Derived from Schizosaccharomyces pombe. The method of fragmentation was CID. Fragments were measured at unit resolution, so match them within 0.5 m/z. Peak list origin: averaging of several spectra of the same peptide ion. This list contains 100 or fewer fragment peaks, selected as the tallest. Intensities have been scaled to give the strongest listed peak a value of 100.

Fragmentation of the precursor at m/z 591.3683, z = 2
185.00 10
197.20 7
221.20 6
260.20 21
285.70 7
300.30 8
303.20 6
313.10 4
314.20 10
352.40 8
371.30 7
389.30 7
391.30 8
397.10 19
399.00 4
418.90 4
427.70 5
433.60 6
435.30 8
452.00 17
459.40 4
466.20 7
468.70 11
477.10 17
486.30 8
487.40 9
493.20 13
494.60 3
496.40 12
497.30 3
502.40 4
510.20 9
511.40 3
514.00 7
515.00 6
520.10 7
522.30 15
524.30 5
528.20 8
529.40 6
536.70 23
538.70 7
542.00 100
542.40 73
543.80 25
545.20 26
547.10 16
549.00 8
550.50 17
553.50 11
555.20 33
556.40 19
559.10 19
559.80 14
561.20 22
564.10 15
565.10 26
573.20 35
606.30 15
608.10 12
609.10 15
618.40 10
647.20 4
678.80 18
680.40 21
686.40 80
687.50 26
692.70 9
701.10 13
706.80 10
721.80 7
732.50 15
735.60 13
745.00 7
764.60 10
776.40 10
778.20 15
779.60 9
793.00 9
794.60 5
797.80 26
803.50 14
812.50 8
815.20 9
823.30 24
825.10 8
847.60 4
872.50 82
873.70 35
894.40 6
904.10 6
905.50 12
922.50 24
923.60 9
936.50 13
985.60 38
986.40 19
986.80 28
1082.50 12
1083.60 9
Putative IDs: {"VPLWLALELK": "firm"}
Molecular formula: C59H96N12O13; Share of listed intensity explained: 34%; Residues the ladder does not order: L9-K10
Fragment ions: 197.20 b2; 260.20 y2; 371.30 y3-H2O; 389.30 y3; 496.40 b4; 497.30 b4 isotope; 502.40 y4; 542.00 y9^2; 573.20 y5; 680.40 b6; 686.40 y6; 687.50 y6 isotope; 872.50 y7; 922.50 b8; 923.60 b8 isotope; 985.60 y8; 986.40 y8 isotope; 1082.50 y9; 1083.60 y9 isotope